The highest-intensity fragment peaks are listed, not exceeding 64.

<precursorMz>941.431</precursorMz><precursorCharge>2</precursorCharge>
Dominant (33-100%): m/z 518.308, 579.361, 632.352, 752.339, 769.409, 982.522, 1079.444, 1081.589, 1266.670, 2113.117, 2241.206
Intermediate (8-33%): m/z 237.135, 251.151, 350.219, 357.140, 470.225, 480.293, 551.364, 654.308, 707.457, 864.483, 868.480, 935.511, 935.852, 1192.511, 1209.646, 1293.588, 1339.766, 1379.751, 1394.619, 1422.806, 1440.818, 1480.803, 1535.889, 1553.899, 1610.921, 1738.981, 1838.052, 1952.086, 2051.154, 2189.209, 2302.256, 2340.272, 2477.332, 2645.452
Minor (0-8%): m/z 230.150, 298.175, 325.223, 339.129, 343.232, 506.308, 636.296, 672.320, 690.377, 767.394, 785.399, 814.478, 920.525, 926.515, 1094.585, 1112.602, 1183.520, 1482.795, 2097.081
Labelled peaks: 752.339 [y(6)] | 1079.444 [y(9) +PDD] | 1192.511 [y(10) +I] | 1293.588 [y(11) +T] | 1394.619 [y(12) +T] | 357.140 [b(4)-H2O] | 470.225 [b(5)-H2O] | 672.320 [b(7)-H2O] | 785.399 [b(8)-H2O]
Call: DGTTITTIPDDPANC(+57.02)YK
Posterior probability: 0.90
Modified residues: carbamidomethylation on C15; Bond coverage: 5 of 16; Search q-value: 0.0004; Source protein: Protein DD3-3 (NEMVEDRAFT_v1g239646, A7RNS1); Position in protein: 99-115; Taxon: Nematostella vectensis; Order not fixed by the main ion series: D1-I5, P9-D11, P12-K17

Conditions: The sample was prepared from Nematostella vectensis. The proteins were cleaved with trypsin. Which instrument? Q Exactive. Fragment m/z values are singly charged equivalents where a charge could be assigned, and as recorded otherwise.